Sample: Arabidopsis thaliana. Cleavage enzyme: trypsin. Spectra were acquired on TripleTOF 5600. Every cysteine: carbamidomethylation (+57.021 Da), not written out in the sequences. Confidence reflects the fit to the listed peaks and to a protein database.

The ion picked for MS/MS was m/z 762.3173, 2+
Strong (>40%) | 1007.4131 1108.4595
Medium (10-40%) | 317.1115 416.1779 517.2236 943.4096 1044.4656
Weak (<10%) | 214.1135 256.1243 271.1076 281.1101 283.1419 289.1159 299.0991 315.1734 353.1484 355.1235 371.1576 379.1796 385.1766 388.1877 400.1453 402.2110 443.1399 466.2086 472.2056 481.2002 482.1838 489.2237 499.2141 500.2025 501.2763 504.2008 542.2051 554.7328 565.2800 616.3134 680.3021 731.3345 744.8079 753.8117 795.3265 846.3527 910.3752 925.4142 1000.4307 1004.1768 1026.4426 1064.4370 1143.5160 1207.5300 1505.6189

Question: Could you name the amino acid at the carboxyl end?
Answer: Arginine (R)

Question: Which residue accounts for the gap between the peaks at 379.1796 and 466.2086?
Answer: The separation is 87.0290, consistent with serine (S) at residue mass 87.0320.

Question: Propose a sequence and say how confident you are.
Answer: DSNVTPDDDVSGM[Oxidation]R, 0.99

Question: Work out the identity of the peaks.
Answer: 379.1796 -> y3; 466.2086 -> y4; 565.2800 -> y5; 680.3021 -> y6; 795.3265 -> y7; 910.3752 -> y8; 1007.4131 -> y9; 504.2008 -> y9++; 1108.4595 -> y10; 554.7328 -> y10++; 1207.5300 -> y11; 317.1115 -> b3; 416.1779 -> b4; 517.2236 -> b5; 402.2110 -> y4-CH4SO; 501.2763 -> y5-CH4SO; 731.3345 -> y7-CH4SO; 943.4096 -> y9-CH4SO; 1044.4656 -> y10-CH4SO; 299.0991 -> b3-H2O; 499.2141 -> b5-H2O; 500.2025 -> b5-NH3; 289.1159 -> a3; 753.8117 -> p-NH3++; 443.1399 -> int(PDDD)

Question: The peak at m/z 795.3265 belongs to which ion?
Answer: The m/z 795.3265 peak is y7, meaning the last 7 residues (DDVSGMR), charge 1+.